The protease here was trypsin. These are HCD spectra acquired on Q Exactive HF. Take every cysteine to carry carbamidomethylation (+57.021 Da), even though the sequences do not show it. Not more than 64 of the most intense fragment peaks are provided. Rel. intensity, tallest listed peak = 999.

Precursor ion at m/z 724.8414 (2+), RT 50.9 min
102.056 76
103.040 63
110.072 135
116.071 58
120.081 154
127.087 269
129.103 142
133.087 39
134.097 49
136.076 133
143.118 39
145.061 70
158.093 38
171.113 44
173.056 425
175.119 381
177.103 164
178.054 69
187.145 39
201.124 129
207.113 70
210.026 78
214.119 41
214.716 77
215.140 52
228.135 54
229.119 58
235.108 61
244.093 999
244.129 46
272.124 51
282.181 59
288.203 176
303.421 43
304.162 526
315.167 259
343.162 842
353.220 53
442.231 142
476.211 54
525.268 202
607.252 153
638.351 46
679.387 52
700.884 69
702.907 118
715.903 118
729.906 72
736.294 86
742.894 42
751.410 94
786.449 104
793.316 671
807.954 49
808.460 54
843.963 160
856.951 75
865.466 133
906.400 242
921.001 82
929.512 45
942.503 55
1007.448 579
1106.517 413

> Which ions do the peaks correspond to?
immonium E 102.056
int. AV-28 143.118
a1 145.061
y1-17 158.093
int. AV 171.113
b1 173.056
y1 175.119
int. TL-28 187.145
int. VT 201.124
int. TL 215.140
b2 244.093
y2 304.162
a3 315.167
b3 343.162
b4 442.231
y4 476.211
b5-18 525.268
y5 607.252
b6-18 638.351
y6 736.294
y7 793.316
y8 906.400
y9 1007.448
y10 1106.517

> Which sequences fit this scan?
(+43.01)-EAVVTLGEMGDER
Confidence in the match: very likely

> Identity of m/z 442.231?
The m/z 442.231 peak is b4, meaning the first 4 residues (EAVV), charge 1+.